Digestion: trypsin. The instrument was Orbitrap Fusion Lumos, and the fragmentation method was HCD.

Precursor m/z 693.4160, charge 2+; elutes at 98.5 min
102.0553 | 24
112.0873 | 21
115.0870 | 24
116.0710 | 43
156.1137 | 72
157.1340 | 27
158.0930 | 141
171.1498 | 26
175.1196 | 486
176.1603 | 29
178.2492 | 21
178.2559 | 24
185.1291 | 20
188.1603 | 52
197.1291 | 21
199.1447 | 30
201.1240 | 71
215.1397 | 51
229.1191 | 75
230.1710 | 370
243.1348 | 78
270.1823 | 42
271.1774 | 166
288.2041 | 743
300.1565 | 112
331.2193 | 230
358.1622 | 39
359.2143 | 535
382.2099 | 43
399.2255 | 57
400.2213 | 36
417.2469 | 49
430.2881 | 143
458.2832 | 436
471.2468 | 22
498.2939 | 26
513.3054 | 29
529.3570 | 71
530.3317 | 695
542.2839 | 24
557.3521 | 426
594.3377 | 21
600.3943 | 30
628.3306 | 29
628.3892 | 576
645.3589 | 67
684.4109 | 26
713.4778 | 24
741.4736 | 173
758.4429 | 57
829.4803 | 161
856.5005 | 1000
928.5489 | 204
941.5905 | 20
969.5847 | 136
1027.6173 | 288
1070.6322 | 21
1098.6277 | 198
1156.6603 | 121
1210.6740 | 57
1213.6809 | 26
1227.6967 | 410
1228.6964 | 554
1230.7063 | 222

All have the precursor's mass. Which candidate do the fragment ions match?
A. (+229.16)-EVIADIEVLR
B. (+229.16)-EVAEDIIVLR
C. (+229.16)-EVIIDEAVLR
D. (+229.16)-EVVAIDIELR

(D)

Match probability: 99%
What each peak is:
  102.0553 E immonium
  112.0873 R-NH3 immonium
  157.1340 int. AI-CO
  158.0930 y1-NH3
  171.1498 int. VV-CO
  175.1196 y1
  185.1291 int. AI
  199.1447 int. VV
  201.1240 int. ID-CO
  215.1397 int. IE-CO
  229.1191 int. ID
  230.1710 tag ion
  243.1348 int. IE
  270.1823 int. VVA
  271.1774 y2-NH3
  288.2041 y2
  300.1565 int. AID
  331.2193 a1
  358.1622 int. DIE
  359.2143 b1
  399.2255 int. VAID
  400.2213 y3-NH3
  417.2469 y3
  430.2881 a2
  458.2832 b2
  471.2468 int. IDIE
  513.3054 y4-NH3
  529.3570 a3
  530.3317 y4
  557.3521 b3
  600.3943 a4
  628.3306 y5-NH3
  628.3892 b4
  645.3589 y5
  684.4109 precursor-H2O++
  713.4778 a5
  741.4736 b5
  758.4429 y6
  829.4803 y7
  856.5005 b6
  928.5489 y8
  941.5905 a7
  969.5847 b7
  1027.6173 y9
  1070.6322 a8
  1098.6277 b8